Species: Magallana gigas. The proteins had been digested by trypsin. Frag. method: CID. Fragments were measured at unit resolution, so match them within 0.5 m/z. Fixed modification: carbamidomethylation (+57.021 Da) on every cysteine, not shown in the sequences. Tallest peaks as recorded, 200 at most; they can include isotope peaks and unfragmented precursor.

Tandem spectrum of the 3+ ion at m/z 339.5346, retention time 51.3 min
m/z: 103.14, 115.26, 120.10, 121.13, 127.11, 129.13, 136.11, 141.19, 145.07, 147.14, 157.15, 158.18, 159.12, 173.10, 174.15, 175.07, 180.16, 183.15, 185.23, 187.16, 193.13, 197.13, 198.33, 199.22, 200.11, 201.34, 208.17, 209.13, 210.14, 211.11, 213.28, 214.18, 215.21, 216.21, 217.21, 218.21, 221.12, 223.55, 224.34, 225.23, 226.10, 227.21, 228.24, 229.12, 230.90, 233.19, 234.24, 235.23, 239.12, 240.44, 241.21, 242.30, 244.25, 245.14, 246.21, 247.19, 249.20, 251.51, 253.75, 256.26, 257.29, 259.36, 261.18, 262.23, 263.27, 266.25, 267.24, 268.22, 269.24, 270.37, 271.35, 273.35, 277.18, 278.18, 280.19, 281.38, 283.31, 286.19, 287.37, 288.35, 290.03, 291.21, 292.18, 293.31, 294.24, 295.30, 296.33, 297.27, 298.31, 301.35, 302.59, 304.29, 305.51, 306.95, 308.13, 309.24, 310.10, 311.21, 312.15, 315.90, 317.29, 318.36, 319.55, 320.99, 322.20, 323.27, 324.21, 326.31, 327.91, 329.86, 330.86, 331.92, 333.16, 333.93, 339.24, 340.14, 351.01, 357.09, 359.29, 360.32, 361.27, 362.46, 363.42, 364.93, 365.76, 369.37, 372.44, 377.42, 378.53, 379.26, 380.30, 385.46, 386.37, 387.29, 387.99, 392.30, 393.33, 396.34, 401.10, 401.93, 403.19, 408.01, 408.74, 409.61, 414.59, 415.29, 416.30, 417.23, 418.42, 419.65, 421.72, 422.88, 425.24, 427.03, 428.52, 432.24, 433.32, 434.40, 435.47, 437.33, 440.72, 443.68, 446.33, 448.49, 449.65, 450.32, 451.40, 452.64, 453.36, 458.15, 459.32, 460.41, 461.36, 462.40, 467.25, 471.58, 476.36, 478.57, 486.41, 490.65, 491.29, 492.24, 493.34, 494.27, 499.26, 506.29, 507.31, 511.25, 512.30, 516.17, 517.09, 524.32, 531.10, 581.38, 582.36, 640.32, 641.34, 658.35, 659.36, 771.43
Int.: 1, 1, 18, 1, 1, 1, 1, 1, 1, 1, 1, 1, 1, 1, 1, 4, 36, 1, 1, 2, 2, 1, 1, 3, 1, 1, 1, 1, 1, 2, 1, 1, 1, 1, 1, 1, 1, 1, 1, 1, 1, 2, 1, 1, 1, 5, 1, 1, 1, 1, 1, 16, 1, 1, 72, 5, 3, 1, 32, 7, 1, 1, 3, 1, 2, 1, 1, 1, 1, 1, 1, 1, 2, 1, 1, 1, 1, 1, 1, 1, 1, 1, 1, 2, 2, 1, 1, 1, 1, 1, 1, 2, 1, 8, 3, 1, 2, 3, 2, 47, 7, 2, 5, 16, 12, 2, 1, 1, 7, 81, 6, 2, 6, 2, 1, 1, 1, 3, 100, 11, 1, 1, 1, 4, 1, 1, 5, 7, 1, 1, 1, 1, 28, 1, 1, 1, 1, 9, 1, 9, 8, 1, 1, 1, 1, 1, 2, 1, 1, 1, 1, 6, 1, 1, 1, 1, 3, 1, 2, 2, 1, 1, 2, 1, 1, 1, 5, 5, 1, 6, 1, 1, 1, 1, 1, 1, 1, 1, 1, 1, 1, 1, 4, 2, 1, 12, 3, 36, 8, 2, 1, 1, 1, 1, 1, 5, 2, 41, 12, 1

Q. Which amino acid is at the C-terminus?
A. Arginine, symbol R.

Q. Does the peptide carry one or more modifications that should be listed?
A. The answer is no.

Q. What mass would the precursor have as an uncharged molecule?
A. Subtract 1.00728 from the m/z and multiply the result by 3: 1015.582 Da.

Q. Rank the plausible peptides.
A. {"DGKPLFIAR": "99%"}

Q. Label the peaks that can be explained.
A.
y1	175.07
y2	246.21
y3	359.29
y3++	180.16
y4	506.29
y4++	253.75
y7++	422.88
y8++	451.40
b5	511.25
b5++	256.26
b6	658.35
b6++	329.86
b7++	386.37
b6-H2O	640.32
b6-H2O++ or b6-NH3++	320.99
F immonium	120.10
y3 isotope	360.32
y4 isotope	507.31
b5 isotope	512.30
b6-H2O isotope	641.34
b6 isotope	659.36

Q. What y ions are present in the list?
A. y1, y2, y3, y4, y7 and y8.